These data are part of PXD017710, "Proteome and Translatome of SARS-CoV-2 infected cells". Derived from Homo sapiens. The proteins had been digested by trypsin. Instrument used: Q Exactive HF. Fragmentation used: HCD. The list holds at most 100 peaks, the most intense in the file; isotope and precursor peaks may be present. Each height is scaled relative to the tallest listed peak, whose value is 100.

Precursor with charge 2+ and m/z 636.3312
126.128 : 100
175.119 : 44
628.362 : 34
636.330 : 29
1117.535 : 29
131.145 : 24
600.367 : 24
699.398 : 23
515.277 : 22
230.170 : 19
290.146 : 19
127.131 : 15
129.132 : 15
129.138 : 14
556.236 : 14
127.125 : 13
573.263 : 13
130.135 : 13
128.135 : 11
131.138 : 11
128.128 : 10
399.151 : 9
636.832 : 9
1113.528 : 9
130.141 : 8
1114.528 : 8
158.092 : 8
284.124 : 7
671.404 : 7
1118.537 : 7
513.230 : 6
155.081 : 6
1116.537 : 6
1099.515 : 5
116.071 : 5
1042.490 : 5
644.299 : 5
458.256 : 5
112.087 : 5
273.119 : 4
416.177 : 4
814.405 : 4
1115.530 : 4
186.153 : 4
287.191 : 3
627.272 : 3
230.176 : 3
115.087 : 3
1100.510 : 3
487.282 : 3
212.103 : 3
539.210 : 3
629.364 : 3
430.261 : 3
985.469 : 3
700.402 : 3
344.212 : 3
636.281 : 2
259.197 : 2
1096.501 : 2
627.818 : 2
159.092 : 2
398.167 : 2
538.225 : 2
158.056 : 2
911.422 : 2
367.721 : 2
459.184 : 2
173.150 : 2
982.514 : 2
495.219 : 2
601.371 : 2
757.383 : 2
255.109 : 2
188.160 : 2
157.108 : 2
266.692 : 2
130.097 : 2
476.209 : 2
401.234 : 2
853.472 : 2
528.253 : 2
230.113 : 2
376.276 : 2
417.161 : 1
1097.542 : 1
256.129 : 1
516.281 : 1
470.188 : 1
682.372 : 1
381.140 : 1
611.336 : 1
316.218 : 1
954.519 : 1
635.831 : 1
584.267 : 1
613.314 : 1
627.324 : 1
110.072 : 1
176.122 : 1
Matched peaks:
m/z 112.087: imm(R-NH3)
m/z 126.128: reporter ion
m/z 127.125: reporter ion
m/z 127.131: reporter ion
m/z 128.128: reporter ion
m/z 128.135: reporter ion
m/z 129.132: reporter ion
m/z 129.138: reporter ion
m/z 130.135: reporter ion
m/z 130.141: reporter ion
m/z 131.138: reporter ion
m/z 131.145: reporter ion
m/z 155.081: PG internal
m/z 157.108: y1-H2O
m/z 158.092: y1-NH3
m/z 175.119: y1
m/z 176.122: y1 13C
m/z 230.170: intact tag
m/z 259.197: a1
m/z 273.119: y2-NH3
m/z 284.124: PGE internal
m/z 287.191: b1
m/z 290.146: y2
m/z 316.218: a2
m/z 344.212: b2
m/z 399.151: PGED internal
m/z 430.261: a3
m/z 458.256: b3
m/z 459.184: y4-NH3
m/z 476.209: y4
m/z 487.282: a4
m/z 515.277: b4
m/z 516.281: b4 13C
m/z 556.236: y5-NH3
m/z 573.263: y5
m/z 600.367: a5
m/z 601.371: a5 13C
m/z 611.336: b5-NH3
m/z 627.272: y6-NH3
m/z 627.324: prec-H2O++
m/z 627.818: prec-NH3++
m/z 628.362: b5
m/z 629.364: b5 13C
m/z 636.330: prec++
m/z 636.832: prec++ 13C
m/z 644.299: y6
m/z 671.404: a6
m/z 682.372: b6-NH3
m/z 699.398: b6
m/z 700.402: b6 13C
m/z 757.383: y7
m/z 814.405: y8
m/z 853.472: b8
m/z 911.422: y9-NH3
m/z 954.519: a9
m/z 982.514: b9
m/z 985.469: y10
m/z 1097.542: b10
Candidates:
1. (tmt)-GGNGLAPGEDR: 99%
Molecular formula: C49[13C]4H87N16[15N]O19
Precursor error: +0.8 ppm
Share of listed intensity explained: 80%
Cleavages seen: 10 of 10
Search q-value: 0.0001
Measured neutral mass: 1270.648 Da
Residues the ladder does not order: none